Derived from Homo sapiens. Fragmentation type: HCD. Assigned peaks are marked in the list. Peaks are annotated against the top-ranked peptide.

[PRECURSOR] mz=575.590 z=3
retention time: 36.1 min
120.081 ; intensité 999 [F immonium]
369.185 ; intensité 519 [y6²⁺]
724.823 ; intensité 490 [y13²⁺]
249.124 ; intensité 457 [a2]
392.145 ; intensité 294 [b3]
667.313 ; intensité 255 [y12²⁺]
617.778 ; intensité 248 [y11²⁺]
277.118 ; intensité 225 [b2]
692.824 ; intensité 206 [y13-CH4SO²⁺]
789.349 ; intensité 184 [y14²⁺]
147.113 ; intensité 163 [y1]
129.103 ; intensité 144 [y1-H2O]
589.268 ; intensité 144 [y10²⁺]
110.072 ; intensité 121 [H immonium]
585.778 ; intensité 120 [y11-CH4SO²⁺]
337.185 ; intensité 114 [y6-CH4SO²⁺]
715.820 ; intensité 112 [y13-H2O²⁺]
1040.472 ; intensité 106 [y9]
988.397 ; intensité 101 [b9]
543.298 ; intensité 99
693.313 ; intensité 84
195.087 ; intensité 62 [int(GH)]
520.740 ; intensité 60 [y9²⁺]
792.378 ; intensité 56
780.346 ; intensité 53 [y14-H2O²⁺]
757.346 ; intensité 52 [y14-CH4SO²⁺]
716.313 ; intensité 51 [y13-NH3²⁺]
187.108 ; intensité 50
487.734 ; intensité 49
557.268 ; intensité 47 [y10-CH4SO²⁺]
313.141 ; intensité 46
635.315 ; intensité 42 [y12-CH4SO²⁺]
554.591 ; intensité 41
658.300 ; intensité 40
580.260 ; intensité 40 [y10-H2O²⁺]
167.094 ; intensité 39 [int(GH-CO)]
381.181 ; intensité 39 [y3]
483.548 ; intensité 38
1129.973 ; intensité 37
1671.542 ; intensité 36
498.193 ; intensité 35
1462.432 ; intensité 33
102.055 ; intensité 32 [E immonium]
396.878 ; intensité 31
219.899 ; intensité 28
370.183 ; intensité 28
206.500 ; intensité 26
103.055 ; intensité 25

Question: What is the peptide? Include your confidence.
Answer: FEDVGHSTDAREM[Oxidation]SK 0.99

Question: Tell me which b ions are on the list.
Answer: b2, b3 and b9.

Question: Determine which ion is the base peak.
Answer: At m/z 120.081 the ion is F immonium, which denotes the immonium ion of phenylalanine.

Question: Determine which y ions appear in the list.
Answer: y1, y3, y6, y9, y10, y11, y12, y13 and y14.

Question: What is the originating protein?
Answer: Cytochrome b5 (CYB5A, P00167), residues 63 to 77.